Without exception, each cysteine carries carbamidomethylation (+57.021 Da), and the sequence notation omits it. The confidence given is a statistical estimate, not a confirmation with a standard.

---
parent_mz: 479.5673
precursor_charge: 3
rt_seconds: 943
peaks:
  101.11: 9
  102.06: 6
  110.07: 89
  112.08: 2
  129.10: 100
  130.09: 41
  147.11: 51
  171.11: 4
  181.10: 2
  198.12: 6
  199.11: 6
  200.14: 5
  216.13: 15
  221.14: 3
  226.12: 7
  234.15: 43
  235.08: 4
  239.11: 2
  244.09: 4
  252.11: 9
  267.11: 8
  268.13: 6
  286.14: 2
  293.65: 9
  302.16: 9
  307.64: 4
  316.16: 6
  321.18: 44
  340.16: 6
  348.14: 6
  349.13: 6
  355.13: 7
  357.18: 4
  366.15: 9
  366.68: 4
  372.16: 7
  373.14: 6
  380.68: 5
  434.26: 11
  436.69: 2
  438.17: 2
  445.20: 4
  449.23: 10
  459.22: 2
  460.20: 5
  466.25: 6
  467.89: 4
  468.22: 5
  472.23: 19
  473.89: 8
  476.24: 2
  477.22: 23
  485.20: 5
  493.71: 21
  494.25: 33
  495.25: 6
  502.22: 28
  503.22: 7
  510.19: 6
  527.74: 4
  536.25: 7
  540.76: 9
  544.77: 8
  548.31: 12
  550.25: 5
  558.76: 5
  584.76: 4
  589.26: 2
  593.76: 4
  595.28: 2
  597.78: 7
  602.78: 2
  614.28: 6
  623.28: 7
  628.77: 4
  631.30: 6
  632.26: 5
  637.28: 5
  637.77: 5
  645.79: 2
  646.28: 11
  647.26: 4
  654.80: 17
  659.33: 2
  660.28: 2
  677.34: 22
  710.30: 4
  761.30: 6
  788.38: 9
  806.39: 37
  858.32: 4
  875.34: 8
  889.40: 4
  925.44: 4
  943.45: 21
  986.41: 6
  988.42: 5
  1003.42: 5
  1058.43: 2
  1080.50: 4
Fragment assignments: 147.11 -> y1, 234.15 -> y2, 321.18 -> y3, 434.26 -> y4, 548.31 -> y5, 677.34 -> y6, 806.39 -> y7, 943.45 -> y8, 472.23 -> y8^2+, 1080.50 -> y9, 540.76 -> y9^2+, 597.78 -> y10^2+, 654.80 -> y11^2+, 631.30 -> b5, 316.16 -> b5^2+, 380.68 -> b6^2+, 889.40 -> b7, 445.20 -> b7^2+, 1003.42 -> b8, 502.22 -> b8^2+, 558.76 -> b9^2+, 645.79 -> b11^2+, 129.10 -> y1-18, 130.09 -> y1-17, 216.13 -> y2-18, 659.33 -> y6-18, 788.38 -> y7-18, 925.44 -> y8-18, 589.26 -> y10-17^2+, 646.28 -> y11-17^2+, 226.12 -> b2-17, 340.16 -> b3-17, 476.24 -> b4-18, 477.22 -> b4-17, 239.11 -> b4-17^2+, 614.28 -> b5-17, 307.64 -> b5-17^2+, 372.16 -> b6-17^2+, 436.69 -> b7-17^2+, 986.41 -> b8-17, 493.71 -> b8-17^2+, 550.25 -> b9-17^2+, 593.76 -> b10-17^2+, 637.28 -> b11-17^2+, 101.11 -> a1, 473.89 -> precursor-17^3+, 244.09 -> internal EN, 252.11 -> internal NH, 267.11 -> internal HE, 355.13 -> internal EEN-18, 366.15 -> internal NNH, 373.14 -> internal EEN, 510.19 -> internal HEEN, 102.06 -> immonium E, 110.07 -> immonium H
Call: KNNHHEENISSK
Confidence in the match: very high, 99%
Alternatives: n/a
Modifications: none | Elemental formula: C58H93N21O22 | Precursor mass error: -0.2 ppm | Share of listed intensity explained: 76% | Backbone bonds with an ion: 11 of 11 | Species: Mus musculus | Neutral mass: 1435.680 Da | Order taken from the database: none

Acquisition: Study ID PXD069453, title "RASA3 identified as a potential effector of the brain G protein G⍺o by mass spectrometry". The sample under study is from Mus musculus. Conditions of this sample: material: whole brain lysate immunoprecipitate; treatment: control IgG IP; extract: gel plug in-gel tryptic digest. Protease: trypsin. The instrument in this experiment was Q Exactive Plus.